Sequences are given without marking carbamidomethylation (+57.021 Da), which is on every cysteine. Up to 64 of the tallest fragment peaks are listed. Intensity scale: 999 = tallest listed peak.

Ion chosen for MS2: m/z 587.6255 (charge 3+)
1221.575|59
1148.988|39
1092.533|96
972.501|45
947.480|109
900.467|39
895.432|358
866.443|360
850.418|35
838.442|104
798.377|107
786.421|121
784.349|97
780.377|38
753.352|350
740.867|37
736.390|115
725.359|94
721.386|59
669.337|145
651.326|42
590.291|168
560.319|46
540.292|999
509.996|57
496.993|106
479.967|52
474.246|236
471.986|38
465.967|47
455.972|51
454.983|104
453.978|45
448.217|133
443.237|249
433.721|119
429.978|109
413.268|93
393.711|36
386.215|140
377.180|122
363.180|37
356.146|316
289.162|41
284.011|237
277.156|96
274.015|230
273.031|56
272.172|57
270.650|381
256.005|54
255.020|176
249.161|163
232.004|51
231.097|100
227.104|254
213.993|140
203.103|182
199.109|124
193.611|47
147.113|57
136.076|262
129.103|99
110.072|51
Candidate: LAHMHYLPEEPGPGGR
Conf.: confident, 99%
Molecular formula: C78H117N23O22S
Monoisotopic mass: 1759.8464 Da
Protein: Autophagy-related protein 9B (ATG9B, Q674R7)
Location: 594-609
Species: Homo sapiens
Measured neutral mass: 1759.855 Da
Peak assignments: 540.292 y6, 270.650 y6^2+, 866.443 b7, 895.432 y9, 753.352 b6, 356.146 PEE internal, 136.076 imm. Y, 227.104 PE internal, 443.237 y5, 590.291 b5, 249.161 YL-28 internal, 669.337 y7, 386.215 y4, 448.217 y9^2+, 199.109 PE-28 internal, 377.180 b6^2+, 433.721 b7^2+, 798.377 y8, 838.442 a7, 277.156 YL internal, 1092.533 b9, 725.359 a6, 1221.575 b10, 110.072 imm. H, 193.611 y4^2+, 651.326 y7-18, 289.162 y3

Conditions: In terms of species, the sample is from Homo sapiens. The peptide ions were fragmented by HCD.